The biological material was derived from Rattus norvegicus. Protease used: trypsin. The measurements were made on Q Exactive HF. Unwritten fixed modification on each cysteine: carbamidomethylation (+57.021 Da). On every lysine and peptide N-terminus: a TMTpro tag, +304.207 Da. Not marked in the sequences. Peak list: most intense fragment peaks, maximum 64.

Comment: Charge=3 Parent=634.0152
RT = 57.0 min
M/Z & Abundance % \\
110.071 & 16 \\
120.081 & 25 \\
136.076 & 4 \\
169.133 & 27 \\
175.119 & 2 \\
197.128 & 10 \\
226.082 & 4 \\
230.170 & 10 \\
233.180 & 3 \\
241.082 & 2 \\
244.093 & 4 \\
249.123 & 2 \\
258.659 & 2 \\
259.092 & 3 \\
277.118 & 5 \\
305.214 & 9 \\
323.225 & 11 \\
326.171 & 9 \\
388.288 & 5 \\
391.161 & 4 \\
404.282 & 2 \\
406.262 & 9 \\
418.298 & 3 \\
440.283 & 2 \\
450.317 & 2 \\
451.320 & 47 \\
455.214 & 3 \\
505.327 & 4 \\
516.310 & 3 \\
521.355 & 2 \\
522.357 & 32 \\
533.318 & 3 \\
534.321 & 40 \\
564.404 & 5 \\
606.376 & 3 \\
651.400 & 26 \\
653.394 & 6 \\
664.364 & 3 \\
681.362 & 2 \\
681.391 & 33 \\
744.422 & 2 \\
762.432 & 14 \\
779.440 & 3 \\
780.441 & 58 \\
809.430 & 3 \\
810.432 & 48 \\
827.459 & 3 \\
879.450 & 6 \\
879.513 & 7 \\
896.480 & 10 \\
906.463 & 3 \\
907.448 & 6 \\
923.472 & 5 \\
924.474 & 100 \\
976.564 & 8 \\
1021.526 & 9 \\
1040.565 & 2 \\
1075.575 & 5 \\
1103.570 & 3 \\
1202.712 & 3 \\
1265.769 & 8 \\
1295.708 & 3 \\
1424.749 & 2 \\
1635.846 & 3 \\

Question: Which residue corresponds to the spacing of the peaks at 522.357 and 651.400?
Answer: Observed difference: 129.043. Matching residue: glutamate (E). Residue mass: 129.043.

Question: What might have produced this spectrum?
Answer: TQFENPVEEAK - very strong

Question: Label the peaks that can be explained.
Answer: immonium F 120.08, PV-CO internal 169.13, PV internal 197.13, EN-H2O internal 226.08, EE-H2O internal 241.08, EN internal 244.09, FE-CO internal 249.12, EE internal 259.09, FE internal 277.12, cleaved tag 305.21, PVE internal 326.17, FEN internal 391.16, b1 406.26, y1 451.32, PVEE internal 455.21, y2-NH3 505.33, b2-H2O 516.31, y2 522.36, b2 534.32, y3 651.40, a3 653.39, b3-NH3 664.36, b3 681.39, y4-H2O 762.43, y4 780.44, b4 810.43, y5 879.51, a5 896.48, b5-H2O 906.46, b5-NH3 907.45, b5 924.47, y6 976.56, b6 1021.53, b7-NH3 1103.57

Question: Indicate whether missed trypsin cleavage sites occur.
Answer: The peptide contains none.

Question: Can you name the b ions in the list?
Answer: b1, b2, b3, b4, b5 and b6.

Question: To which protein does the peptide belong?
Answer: Membrane-associated guanylate kinase, WW and PDZ domain-containing protein 3 (Magi3, Q9JK71), residues 368 to 378 (other genes whose proteins hold it: 1).